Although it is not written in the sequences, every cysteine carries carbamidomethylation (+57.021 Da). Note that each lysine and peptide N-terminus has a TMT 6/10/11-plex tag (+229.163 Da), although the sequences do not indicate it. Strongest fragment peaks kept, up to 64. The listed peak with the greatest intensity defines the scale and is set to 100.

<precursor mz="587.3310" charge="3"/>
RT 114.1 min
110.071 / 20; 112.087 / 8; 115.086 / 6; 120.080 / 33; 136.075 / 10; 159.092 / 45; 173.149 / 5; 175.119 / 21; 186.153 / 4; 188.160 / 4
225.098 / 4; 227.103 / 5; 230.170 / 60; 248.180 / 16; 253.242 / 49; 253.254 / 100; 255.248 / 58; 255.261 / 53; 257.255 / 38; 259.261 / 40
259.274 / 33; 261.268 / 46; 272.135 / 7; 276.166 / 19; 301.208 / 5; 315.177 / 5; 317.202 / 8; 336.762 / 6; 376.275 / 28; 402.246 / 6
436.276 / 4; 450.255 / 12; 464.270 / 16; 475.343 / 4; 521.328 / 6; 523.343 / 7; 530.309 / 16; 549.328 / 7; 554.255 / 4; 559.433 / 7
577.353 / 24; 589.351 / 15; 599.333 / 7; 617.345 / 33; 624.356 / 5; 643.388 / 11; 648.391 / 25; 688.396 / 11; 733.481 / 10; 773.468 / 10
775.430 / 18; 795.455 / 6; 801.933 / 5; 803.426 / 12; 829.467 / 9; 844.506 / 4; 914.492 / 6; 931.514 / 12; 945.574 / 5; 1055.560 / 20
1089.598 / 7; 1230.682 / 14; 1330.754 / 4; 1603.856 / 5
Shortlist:
1) YGVRPEWLQINR, near certain, 99%
Modifications: only the fixed ones
Formula: C78[13C]4H127N22[15N]O20
Monoisotopic mass: 1758.9732 Da
Matched intensity: 26%
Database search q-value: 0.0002
From protein: Chromodomain-helicase-DNA-binding protein 4 (MGAL_10B093480, A0A8B6G4I7)
Protein positions: 100-111
Taxon: Mytilus galloprovincialis
Residues the ladder does not order: Y1-G2, P5-E6, I10-N11
Fragment ions:
y1 175.119
y3 402.246
y4 530.309
y5 643.388
y6 829.467
y8 1055.560
b2 450.255
b3 549.328
b6 931.514
b8 1230.682
y2-17 272.135
b4-17 688.396
b6-17 914.492
a3 521.328
imm(R-17) 112.087
imm(Y) 136.075
imm(W) 159.092
intact tag 230.170
Further peaks fit a co-eluting peptide: SFLAFANSHYDTR (3+, m/z 586.63): y2 276.166, b2 464.270, y4 554.255, b3 577.353, b4 648.391, b5 795.455

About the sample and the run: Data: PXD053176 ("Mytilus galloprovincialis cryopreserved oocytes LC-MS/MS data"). Source organism: Mytilus galloprovincialis. Recorded for this sample: material: oocytes; multiplexed conditions: seawater control, DMSO 1.5 M, ethylene glycol 1.5 M, each cryoprotectant with flash freezing or monitored slow freezing; fraction: 7. The peptides result from digestion with trypsin. The instrument used was LTQ Orbitrap Elite.